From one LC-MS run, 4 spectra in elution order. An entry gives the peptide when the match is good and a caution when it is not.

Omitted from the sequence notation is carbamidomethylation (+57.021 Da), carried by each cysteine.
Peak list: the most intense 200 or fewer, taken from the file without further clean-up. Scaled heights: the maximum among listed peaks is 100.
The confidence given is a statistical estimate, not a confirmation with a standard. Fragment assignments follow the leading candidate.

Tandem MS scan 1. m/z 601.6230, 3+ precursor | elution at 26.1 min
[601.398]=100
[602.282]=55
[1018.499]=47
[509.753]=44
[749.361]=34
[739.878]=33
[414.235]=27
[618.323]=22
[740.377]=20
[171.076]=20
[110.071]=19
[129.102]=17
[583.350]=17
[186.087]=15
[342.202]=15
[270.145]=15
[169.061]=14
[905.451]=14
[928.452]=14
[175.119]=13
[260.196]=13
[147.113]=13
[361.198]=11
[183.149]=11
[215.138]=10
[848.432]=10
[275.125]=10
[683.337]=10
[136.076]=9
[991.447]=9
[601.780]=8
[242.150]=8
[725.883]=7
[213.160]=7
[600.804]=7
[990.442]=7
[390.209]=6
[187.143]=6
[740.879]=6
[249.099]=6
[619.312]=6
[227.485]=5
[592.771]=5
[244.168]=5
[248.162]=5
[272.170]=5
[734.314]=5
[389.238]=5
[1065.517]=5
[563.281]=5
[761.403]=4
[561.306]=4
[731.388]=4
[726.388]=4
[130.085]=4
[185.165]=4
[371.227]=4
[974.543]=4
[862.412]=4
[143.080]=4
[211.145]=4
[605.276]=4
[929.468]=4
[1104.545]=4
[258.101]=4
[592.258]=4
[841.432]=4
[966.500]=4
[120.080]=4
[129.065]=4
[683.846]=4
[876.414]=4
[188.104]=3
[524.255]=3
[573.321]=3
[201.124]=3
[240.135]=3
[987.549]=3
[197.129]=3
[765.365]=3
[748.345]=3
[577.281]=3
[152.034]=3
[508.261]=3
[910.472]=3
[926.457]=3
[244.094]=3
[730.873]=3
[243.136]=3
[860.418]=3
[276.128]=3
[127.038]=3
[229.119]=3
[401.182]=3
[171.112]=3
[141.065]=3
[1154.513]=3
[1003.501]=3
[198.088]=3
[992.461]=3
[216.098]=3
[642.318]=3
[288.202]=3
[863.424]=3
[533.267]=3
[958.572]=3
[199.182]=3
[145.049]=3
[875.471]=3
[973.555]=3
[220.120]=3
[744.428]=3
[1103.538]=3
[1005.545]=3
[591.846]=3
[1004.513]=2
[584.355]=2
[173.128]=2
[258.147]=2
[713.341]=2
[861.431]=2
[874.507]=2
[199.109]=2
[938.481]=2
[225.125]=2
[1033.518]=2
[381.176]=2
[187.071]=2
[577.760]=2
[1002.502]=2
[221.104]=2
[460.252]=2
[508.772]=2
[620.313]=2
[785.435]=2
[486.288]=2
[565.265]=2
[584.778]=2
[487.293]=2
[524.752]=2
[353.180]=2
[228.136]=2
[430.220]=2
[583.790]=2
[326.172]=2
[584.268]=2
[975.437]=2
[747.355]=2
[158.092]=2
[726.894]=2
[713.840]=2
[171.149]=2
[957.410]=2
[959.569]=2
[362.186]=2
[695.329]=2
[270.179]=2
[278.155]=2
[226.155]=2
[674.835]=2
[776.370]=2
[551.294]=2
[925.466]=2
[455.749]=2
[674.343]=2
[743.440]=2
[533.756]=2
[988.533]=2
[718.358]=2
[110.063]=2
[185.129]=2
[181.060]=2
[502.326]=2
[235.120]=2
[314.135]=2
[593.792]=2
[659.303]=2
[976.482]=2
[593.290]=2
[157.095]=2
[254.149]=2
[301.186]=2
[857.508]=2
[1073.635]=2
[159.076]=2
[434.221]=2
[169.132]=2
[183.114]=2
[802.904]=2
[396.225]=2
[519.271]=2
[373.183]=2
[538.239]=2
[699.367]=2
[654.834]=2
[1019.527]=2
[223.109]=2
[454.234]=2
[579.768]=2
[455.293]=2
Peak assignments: nothing assigned
Best candidate: not identified

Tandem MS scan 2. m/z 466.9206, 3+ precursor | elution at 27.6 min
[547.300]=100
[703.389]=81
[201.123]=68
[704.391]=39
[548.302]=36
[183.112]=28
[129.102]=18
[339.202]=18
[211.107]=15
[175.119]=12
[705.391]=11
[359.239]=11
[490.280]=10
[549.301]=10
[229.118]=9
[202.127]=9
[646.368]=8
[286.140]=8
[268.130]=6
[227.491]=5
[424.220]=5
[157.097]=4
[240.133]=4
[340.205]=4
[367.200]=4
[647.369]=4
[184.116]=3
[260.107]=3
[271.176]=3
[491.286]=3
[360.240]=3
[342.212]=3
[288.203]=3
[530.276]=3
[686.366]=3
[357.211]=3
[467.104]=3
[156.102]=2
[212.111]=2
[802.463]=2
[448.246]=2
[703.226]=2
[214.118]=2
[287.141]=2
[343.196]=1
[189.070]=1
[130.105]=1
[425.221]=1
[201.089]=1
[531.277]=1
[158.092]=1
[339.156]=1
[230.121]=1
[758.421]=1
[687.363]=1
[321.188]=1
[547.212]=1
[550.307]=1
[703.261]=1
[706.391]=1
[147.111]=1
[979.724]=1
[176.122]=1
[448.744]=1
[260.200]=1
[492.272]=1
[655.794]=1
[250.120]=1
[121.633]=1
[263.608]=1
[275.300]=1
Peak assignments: nothing assigned
Best candidate: no peptide assigned
A peptide near this m/z would explain some peaks: EVGVGMALR/2 at m/z 466.25, with y1+ 175.119, b2+ 229.118, b3+ 286.140, y2+ 288.203, y3+ 359.239, y4+ 490.280, y5+ 547.300, y6+ 646.368, y7+ 703.389, y8+ 802.463

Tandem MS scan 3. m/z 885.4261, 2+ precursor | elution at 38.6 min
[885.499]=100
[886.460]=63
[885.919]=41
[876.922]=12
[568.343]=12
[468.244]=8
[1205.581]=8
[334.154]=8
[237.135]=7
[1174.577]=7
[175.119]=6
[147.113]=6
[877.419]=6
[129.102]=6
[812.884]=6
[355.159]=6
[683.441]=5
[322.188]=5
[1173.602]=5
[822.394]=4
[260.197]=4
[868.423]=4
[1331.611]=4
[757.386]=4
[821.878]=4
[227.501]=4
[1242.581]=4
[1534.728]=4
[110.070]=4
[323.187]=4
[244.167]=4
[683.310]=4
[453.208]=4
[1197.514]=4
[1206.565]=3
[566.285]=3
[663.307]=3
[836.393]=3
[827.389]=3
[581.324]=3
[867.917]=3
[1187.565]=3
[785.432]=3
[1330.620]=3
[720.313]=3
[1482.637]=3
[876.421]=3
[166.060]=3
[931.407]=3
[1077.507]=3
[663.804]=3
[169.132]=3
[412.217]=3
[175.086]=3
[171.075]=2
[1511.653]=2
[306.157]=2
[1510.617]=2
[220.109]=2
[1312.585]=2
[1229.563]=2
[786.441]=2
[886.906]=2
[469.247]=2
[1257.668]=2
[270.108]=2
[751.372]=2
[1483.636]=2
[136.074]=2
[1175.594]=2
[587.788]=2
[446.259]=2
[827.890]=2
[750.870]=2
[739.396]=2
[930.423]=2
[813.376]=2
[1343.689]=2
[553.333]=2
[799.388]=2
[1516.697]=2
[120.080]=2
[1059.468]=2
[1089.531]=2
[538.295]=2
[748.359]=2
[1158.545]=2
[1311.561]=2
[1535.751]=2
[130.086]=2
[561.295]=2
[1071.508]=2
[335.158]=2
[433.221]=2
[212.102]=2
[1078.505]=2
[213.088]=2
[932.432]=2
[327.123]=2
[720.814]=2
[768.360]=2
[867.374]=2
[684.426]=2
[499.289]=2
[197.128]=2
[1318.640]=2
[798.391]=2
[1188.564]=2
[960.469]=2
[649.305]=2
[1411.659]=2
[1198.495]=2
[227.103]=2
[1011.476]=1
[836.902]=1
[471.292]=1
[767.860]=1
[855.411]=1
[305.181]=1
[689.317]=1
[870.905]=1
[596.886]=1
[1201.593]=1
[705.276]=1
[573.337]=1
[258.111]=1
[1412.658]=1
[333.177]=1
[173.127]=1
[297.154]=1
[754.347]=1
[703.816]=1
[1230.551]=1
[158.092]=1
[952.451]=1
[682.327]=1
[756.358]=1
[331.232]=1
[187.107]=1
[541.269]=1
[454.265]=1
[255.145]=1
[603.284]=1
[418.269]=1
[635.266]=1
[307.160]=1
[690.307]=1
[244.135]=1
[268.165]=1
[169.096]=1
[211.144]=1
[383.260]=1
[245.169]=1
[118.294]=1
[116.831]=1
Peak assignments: nothing assigned
Best candidate: unassigned

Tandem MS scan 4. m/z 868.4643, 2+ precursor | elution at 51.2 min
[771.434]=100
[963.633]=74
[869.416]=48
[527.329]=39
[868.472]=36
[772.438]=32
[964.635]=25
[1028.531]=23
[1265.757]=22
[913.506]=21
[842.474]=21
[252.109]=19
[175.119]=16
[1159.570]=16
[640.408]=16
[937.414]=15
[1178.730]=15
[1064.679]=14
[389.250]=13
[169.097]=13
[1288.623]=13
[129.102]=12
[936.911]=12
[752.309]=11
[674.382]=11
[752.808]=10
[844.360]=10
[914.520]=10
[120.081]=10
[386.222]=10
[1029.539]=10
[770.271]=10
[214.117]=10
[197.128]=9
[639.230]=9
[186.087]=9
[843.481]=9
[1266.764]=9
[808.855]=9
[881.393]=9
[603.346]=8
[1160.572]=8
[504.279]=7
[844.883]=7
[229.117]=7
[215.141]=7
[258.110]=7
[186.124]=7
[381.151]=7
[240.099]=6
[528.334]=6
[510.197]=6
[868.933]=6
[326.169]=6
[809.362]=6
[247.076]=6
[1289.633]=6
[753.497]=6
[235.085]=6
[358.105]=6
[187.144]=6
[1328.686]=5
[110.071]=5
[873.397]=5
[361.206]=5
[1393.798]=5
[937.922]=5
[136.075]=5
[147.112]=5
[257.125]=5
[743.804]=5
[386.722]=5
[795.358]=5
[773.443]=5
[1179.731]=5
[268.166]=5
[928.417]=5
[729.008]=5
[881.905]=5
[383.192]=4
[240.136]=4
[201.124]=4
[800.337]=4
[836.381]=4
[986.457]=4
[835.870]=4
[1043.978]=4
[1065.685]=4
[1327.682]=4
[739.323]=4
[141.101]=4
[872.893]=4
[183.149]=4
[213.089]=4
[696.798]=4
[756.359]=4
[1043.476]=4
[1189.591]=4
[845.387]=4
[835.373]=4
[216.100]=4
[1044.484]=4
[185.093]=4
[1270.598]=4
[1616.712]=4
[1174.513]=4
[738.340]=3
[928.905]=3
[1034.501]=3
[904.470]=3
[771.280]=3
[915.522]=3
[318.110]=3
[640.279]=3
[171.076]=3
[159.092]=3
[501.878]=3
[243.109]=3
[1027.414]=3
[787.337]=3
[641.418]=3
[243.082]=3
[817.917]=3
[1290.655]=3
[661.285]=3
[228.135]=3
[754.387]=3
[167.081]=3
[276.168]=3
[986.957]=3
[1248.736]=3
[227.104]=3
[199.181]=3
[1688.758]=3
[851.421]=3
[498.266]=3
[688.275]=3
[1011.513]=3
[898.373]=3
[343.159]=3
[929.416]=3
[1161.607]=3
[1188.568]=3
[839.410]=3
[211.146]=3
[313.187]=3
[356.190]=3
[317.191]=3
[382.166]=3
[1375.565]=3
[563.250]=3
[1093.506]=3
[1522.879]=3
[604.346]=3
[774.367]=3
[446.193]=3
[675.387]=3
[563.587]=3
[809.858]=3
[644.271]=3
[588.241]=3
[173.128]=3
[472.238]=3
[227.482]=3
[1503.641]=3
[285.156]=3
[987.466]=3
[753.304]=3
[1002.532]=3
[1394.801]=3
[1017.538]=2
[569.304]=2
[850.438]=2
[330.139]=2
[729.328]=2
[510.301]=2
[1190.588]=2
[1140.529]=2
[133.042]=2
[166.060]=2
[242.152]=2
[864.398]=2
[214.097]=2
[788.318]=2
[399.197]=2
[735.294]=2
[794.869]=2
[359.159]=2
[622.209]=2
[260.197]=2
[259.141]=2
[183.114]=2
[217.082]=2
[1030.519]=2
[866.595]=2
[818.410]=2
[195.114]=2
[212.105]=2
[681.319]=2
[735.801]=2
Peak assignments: nothing assigned
Best candidate: no confident match

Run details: The sample comes from Bos taurus. The sample: strain: Holstein; material: rumen epithelium. Cleavage enzyme: trypsin. The spectra come from Q Exactive HF, and fragmentation was by HCD.